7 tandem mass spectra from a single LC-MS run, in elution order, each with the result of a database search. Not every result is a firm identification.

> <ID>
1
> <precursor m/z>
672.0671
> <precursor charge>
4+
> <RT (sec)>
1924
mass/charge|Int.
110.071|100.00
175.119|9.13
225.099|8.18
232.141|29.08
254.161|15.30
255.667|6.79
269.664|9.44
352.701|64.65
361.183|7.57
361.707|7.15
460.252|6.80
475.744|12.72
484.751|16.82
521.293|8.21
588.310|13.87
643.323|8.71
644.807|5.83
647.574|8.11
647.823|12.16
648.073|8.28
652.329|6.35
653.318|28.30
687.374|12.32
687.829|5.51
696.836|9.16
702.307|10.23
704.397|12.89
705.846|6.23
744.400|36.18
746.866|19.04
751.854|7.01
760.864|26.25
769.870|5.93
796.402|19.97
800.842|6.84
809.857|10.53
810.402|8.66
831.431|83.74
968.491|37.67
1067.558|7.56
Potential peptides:
1) RPRQPS(+79.97)PSQSSDSQVHSGVQVEGR (likely)
2) RPRQPSPSQS(+79.97)SDSQVHSGVQVEGR (long shot)
3) RPRQPSPSQSS(+79.97)DSQVHSGVQVEGR (long shot)
4) RPRQPSPS(+79.97)QSSDSQVHSGVQVEGR (long shot)
Localization is not certain.
Fragment ions under the best match: Imm-H = 110.071, y1 = 175.119, int(HS) = 225.099, y2 = 232.141, b2 = 254.161, b4++ = 269.664, b6-H3PO4++ = 352.701, y3 = 361.183, y4 = 460.252, y9-H2O++ = 475.744, y9++ = 484.751, b4-NH3 = 521.293, y5 = 588.310, p-H3PO4++++ = 647.574, p-H3PO4++++ isotope = 647.823, p-H3PO4++++ 2nd isotope = 648.073, b12-H3PO4++ = 653.318, y6 = 687.374, b13-H3PO4++ = 696.836, b12++ = 702.307, b6-H3PO4 = 704.397, y7 = 744.400, b14-H3PO4++ = 760.864, b14-H2O++ = 800.842, b14++ = 809.857, b15-H3PO4++ = 810.402, y8 = 831.431, y9 = 968.491, y10 = 1067.558

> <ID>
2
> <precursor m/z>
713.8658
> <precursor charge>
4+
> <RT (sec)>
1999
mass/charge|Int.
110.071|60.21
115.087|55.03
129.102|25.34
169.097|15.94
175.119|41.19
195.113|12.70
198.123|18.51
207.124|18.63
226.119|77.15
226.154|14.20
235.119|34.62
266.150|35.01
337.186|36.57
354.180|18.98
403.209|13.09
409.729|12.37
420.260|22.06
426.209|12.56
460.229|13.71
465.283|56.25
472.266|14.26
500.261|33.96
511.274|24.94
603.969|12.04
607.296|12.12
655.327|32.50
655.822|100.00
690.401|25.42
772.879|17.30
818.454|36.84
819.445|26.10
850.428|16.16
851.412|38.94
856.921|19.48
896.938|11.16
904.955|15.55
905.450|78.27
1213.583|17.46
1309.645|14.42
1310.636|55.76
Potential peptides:
1) KPPAAPQQPQPPAPHPPQHPQN(+0.98)QAHR (likely)
2) KPPAAPQQPQPPAPHPPQHPQ(+0.98)NQAHR (long shot)
Localization is not certain.
Fragment ions under the best match: Imm-H = 110.071, int(PA) = 169.097, y1 = 175.119, int(PP) = 195.113, int(PQ-CO) = 198.123, int(PH-CO) = 207.124, int(PQ) = 226.119, b2 = 226.154, int(PH) = 235.119, int(PPA) = 266.150, b7-NH3++ = 337.186, int(PQQ) = 354.180, int(PAPH) = 403.209, b8++ = 409.729, y7++ = 426.209, int(HPPQ) = 460.229, b5 = 465.283, int(PPAPH) = 500.261, y4 = 511.274, y16+++ = 603.969, y10++ = 607.296, y11++ = 655.822, b7 = 690.401, y13++ = 772.879, b8 = 818.454, y7 = 851.412, y15++ = 856.921, y16-NH3++ = 896.938, y16++ = 905.450, y10 = 1213.583, y11 = 1310.636

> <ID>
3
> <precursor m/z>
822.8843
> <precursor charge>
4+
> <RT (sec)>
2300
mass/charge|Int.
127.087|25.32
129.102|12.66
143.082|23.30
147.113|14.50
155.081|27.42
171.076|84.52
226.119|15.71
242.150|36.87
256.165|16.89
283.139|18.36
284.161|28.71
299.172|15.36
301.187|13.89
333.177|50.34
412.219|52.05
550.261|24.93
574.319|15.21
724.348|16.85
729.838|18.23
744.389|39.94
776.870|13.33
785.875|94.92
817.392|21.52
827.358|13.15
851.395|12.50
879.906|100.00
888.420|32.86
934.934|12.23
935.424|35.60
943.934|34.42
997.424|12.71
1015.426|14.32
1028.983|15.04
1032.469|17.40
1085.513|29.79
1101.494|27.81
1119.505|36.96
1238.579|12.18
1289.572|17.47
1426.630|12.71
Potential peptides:
1) GPAGPP(+15.99)GPP(+15.99)GASGSP(+15.99)GLQGMP(+15.99)GERGGP(+15.99)GSP(+15.99)GP(+15.99)KGEK (toss-up)
Fragment ions: a2 = 127.087, y1-H2O = 129.102, int(P(+15.99)G-CO) = 143.082, y1 = 147.113, b2 = 155.081, int(P(+15.99)G) = 171.076, b3 = 226.119, int(LQ) = 242.150, b4 = 283.139, int(P(+15.99)GL) = 284.161, int(GLQ) = 299.172, y3 = 333.177, int(P(+15.99)GLQ) = 412.219, b7 = 550.261, y5 = 574.319, y7 = 744.389, y16-H2O++ = 776.870, y16++ = 785.875, y17++ = 851.395, y18++ = 879.906, b11 = 888.420, y19-H2O++ = 934.934, y19-NH3++ = 935.424, y19++ = 943.934, y21++ = 1028.983, b13 = 1032.469, y22++ = 1085.513, b14-H2O = 1101.494, b14 = 1119.505, b16 = 1289.572

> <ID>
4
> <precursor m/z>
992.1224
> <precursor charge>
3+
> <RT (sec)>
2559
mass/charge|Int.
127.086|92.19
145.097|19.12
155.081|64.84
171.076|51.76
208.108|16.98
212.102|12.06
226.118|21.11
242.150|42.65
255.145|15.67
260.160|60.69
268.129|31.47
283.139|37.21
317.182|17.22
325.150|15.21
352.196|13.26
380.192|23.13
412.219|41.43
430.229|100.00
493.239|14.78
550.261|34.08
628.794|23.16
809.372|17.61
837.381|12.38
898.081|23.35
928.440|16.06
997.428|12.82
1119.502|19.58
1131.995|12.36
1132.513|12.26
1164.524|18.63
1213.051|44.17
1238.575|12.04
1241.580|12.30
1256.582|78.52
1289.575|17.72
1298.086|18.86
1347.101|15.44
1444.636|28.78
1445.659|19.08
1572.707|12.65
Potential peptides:
1) GPAGPP(+15.99)GPP(+15.99)GASGSP(+15.99)GLQGMP(+15.99)GERGGP(+15.99)GSP(+15.99)GP(+15.99)K (toss-up)
Fragment ions: a2 = 127.086, b2 = 155.081, int(P(+15.99)G) = 171.076, b3-H2O = 208.108, b3 = 226.118, y2-H2O = 242.150, a4 = 255.145, y2 = 260.160, int(GPP(+15.99)) = 268.129, b4 = 283.139, y3 = 317.182, int(GPP(+15.99)G) = 325.150, a5 = 352.196, b5 = 380.192, y4-H2O = 412.219, y4 = 430.229, b6 = 493.239, b7 = 550.261, y13++ = 628.794, y19++ = 928.440, b14 = 1119.502, y25++ = 1164.524, y26++ = 1213.051, y13-H2O = 1238.575, y13 = 1256.582, b16 = 1289.575, y28++ = 1298.086, y15 = 1444.636, y16 = 1572.707

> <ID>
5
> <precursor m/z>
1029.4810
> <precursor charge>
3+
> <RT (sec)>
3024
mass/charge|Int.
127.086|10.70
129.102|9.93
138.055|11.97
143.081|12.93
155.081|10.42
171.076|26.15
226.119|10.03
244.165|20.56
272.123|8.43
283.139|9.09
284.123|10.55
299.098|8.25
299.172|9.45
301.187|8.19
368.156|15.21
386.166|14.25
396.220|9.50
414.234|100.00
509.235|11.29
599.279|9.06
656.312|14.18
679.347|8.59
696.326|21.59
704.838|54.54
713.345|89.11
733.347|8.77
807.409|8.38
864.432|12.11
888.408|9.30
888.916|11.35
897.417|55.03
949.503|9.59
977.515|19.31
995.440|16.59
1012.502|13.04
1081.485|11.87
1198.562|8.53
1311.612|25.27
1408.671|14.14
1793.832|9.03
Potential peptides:
1) GDSGP(+15.99)P(+15.99)GPQGLQGIP(+15.99)GTGGPP(+15.99)GENGKP(+15.99)GEP(+15.99)GPK (long shot)
2) GDSGPP(+15.99)GP(+15.99)QGLQGIP(+15.99)GTGGPP(+15.99)GENGKP(+15.99)GEP(+15.99)GPK (long shot)
Localization is not certain.
Fragment ions under the best match: int(GP-CO) = 127.086, y1-H2O = 129.102, int(GP(+15.99)-CO) = 143.081, int(GP) = 155.081, int(GP(+15.99)) = 171.076, int(PQ) = 226.119, y2 = 244.165, int(P(+15.99)GT) = 272.123, int(GPQ) = 283.139, int(GP(+15.99)P(+15.99)) = 284.123, b4-H2O = 299.098, int(QGL) = 299.172, y3 = 301.187, int(P(+15.99)GTGG) = 386.166, y4 = 414.234, int(P(+15.99)P(+15.99)GPQ) = 509.235, int(P(+15.99)GENGK) = 599.279, y13++ = 656.312, y14++ = 704.838, y7 = 713.345, y15++ = 733.347, y19-H2O++ = 888.408, y19-H2O++ isotope = 888.916, y19++ = 897.417, b11 = 995.440, y10 = 1012.502, y12 = 1198.562, y13 = 1311.612, y14 = 1408.671, y19 = 1793.832

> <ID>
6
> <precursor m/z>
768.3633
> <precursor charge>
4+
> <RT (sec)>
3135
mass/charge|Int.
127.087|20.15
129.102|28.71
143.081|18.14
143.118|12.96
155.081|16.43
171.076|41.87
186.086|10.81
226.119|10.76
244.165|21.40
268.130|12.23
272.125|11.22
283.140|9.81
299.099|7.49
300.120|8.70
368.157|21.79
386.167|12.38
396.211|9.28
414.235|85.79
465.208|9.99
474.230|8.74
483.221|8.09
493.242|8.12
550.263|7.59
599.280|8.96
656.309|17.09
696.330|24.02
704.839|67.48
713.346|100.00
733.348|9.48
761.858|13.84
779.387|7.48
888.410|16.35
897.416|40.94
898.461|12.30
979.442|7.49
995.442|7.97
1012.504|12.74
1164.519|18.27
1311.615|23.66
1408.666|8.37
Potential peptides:
1) GDSGPP(+15.99)GPQGLQGIP(+15.99)GTGGPP(+15.99)GENGKP(+15.99)GEP(+15.99)GPK (long shot)
Fragment ions: int(GP-CO) = 127.087, y1-H2O = 129.102, int(P(+15.99)G-CO) = 143.081, int(GP) = 155.081, int(P(+15.99)G) = 171.076, int(QG) = 186.086, int(PQ) = 226.119, y2 = 244.165, int(GPP(+15.99)) = 268.130, int(P(+15.99)GT) = 272.125, int(GPQ) = 283.140, b4-H2O = 299.099, int(P(+15.99)GE) = 300.120, int(P(+15.99)GTGG) = 386.167, y4 = 414.235, int(P(+15.99)GTGGP) = 483.221, int(PP(+15.99)GPQ) = 493.242, int(PP(+15.99)GPQG) = 550.263, int(P(+15.99)GENGK) = 599.280, y13++ = 656.309, y14++ = 704.839, y7 = 713.346, y15++ = 733.348, y16++ = 761.858, y19-H2O++ = 888.410, y19++ = 897.416, y9 = 898.461, b11 = 979.442, y10 = 1012.504, b13 = 1164.519, y13 = 1311.615, y14 = 1408.666

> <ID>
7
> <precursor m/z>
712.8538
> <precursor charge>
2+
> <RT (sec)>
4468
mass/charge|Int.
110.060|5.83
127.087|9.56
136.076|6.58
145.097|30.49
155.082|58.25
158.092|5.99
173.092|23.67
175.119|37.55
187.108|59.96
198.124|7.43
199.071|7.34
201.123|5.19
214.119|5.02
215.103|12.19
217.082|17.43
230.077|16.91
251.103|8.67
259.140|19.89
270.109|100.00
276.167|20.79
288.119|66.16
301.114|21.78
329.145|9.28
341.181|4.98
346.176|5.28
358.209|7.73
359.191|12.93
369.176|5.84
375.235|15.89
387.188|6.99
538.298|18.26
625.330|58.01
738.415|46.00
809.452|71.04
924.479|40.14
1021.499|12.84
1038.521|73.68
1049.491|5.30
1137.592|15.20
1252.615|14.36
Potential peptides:
1) ATDVNDALSYVTR (near certain)
Theoretical neutral mass: 1423.6943 Da
Precursor error: -0.9 ppm
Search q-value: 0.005
Termini: one end was not made by the enzyme
Residues the ladder does not order: A1-T2
Fragment ions: Imm-Y = 136.076, a2 = 145.097, b2-H2O = 155.082, y1-NH3 = 158.092, b2 = 173.092, y1 = 175.119, int(DV-CO) = 187.108, int(TD-H2O) = 199.071, int(LS) = 201.123, int(VN) = 214.119, int(DV) = 215.103, int(TD) = 217.082, int(ND) = 230.077, int(SY) = 251.103, y2-NH3 = 259.140, b3-H2O = 270.109, y2 = 276.167, b3 = 288.119, int(NDA) = 301.114, int(DVN) = 329.145, y3-NH3 = 358.209, a4 = 359.191, b4-H2O = 369.176, y3 = 375.235, b4 = 387.188, y4 = 538.298, y5 = 625.330, y6 = 738.415, y7 = 809.452, y8 = 924.479, y9-NH3 = 1021.499, y9 = 1038.521, y10 = 1137.592, y11 = 1252.615

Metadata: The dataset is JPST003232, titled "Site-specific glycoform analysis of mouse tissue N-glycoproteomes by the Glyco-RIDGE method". The sample derives from Mus musculus. Tissue proteins digested, glycopeptides enriched and desialylated (sialidase), optionally fractionated on ODS; analysed on monolithic column nanoLC with LTQ Orbitrap Velos, data-dependent HCD. Experimental condition: material: stomach. enzyme=trypsin. The mass spectrometer used for acquisition was LTQ Orbitrap Velos.